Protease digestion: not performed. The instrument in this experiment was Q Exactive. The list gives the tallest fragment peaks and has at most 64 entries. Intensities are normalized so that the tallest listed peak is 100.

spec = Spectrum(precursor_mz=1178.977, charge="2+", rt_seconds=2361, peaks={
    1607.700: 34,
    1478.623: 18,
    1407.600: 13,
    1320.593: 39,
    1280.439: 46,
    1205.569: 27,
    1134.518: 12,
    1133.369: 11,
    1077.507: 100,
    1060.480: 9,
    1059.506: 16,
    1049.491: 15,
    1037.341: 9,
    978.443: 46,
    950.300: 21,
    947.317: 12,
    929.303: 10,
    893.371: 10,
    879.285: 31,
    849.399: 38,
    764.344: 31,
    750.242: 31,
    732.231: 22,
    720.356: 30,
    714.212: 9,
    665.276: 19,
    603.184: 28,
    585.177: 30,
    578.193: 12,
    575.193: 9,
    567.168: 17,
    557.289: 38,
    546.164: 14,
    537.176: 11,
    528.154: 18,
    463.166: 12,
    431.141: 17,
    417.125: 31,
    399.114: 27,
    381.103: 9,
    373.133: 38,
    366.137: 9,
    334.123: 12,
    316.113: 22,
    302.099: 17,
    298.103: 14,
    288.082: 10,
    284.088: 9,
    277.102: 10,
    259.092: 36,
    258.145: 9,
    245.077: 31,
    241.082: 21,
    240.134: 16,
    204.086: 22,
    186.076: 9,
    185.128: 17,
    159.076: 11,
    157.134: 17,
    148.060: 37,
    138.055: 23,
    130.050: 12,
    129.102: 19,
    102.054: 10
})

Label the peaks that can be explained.
102.054 -> imm. E; 130.050 -> y(1)-H2O; 148.060 -> y(1); 157.134 -> a(2); 159.076 -> SA internal; 185.128 -> b(2); 240.134 -> EK-H2O internal; 245.077 -> DE internal; 258.145 -> EK internal; 259.092 -> y(2)-H2O; 277.102 -> y(2); 284.088 -> EGD-H2O internal; 288.082 -> GDD internal; 302.099 -> EGD internal; 316.113 -> y(3)-H2O; 334.123 -> y(3); 373.133 -> AEGD internal; 417.125 -> EGDD internal; 431.141 -> DEGE internal; 463.166 -> y(4); 557.289 -> b(5); 578.193 -> y(5); 720.356 -> b(6); 732.231 -> y(7)-H2O; 750.242 -> y(7); 849.399 -> b(7); 879.285 -> y(8); 978.443 -> b(8); 1037.341 -> y(10); 1059.506 -> b(9)-H2O; 1060.480 -> b(9)-NH3; 1077.507 -> b(9); 1134.518 -> b(10); 1205.569 -> b(11); 1280.439 -> y(13); 1320.593 -> b(12); 1607.700 -> b(15)

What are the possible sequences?
ALEKDYEEVGADSAEGDDEGEE
Est. probability: 0.99
Other candidates: none found

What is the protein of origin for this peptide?
Tubulin alpha-1C chain (Tuba1c, P68373), residues 427 to 448.

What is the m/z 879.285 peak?
That's y(8) at m/z 879.285, in other words the last 8 residues (EGDDEGEE), charge 1+.

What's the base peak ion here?
What appears at m/z 1077.507 is b(9), namely the first 9 residues (ALEKDYEEV), charge 1+.

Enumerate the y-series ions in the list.
y1, y2, y3, y4, y5, y7, y8, y10 and y13.